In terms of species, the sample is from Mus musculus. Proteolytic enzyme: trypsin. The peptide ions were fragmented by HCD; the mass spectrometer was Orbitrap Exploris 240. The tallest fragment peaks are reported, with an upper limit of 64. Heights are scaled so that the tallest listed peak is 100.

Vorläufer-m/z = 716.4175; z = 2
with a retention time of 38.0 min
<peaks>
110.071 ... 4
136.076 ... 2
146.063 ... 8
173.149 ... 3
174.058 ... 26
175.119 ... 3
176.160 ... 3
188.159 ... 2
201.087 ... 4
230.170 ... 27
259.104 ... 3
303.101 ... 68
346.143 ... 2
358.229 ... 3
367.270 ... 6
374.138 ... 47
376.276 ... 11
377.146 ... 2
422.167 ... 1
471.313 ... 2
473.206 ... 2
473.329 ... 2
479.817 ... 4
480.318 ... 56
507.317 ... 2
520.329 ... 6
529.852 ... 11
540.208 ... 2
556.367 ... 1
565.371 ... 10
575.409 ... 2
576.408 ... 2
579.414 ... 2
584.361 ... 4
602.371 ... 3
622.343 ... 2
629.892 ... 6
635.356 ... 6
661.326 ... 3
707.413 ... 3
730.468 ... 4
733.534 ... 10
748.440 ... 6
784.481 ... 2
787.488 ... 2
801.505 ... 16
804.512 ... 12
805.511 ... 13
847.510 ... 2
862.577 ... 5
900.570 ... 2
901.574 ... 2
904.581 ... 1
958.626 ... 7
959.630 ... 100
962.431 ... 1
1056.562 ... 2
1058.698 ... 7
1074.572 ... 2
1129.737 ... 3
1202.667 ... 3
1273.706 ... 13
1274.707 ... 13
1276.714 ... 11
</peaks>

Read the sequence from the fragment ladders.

Neutral precursor mass: 1430.820 Da, from m/z 716.4175 at charge 2+.

y series, read from the C-terminus, starting from water plus a proton (19.018):
y1 376.276: +357.258 = K(+229.16)
y2 733.534: +357.258 = K(+229.16)
y3 862.577: +129.043 = E
y4 959.630: +97.053 = P
y5 1058.698: +99.068 = V
y6 1129.737: +71.039 = A
Last y -> MH+ (whole peptide): 302.09 = a gap of unknown composition

From the N-terminus, the b series, with one proton (1.007) as its origin:
b1 174.058: +173.051 = M with the terminal +42.01
b2 303.101: +129.043 = E
b3 374.138: +71.037 = A
b4 473.206: +99.068 = V
b? 1056.562: +583.356 = a gap of unknown composition
The gap from the last b ion to the whole peptide (MH+, less water) is 357.26, which corresponds to K(+229.16)

The peptide comes out as [+42.0106]-MEAVPEK[+229.1629]K[+229.1629], calculated mass 1430.821 Da.

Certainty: very strong
Fragment assignments:
a1 146.063
b1 174.058
int. EA 201.087
intact tag 230.170
b2 303.101
a3 346.143
b3 374.138
y1 376.276
y4-H2O²⁺ 471.313
b4 473.206
y4²⁺ 480.318
y5²⁺ 529.852
y6-H2O²⁺ 556.367
y6²⁺ 565.371
int. PEK[+229.1629] 584.361
y7²⁺ 629.892
precursor-H2O²⁺ 707.413
y2 733.534
y3 862.577
y4 959.630
b7 1056.562
y5 1058.698
y6 1129.737